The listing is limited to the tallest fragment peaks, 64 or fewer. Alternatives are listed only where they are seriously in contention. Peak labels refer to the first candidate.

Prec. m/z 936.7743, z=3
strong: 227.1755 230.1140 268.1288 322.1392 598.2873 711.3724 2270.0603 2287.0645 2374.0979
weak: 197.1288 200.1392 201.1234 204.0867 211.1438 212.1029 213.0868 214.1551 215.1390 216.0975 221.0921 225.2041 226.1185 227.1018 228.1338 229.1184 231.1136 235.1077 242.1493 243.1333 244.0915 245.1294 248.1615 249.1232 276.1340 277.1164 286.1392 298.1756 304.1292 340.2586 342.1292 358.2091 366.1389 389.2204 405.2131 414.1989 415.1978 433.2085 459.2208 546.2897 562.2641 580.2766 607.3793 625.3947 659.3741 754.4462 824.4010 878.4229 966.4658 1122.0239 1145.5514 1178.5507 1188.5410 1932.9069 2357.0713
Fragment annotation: no assignments
Peptide: not identified
Measured neutral mass: 2807.301 Da

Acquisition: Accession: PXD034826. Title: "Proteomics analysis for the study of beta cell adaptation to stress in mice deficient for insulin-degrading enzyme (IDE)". Sample origin: Mus musculus. Recorded for this sample: strain: NOD; material: pancreatic islets. The digesting enzyme was trypsin. For these measurements the instrument was timsTOF. The software merged each recognised isotope cluster into one peak at charge 1.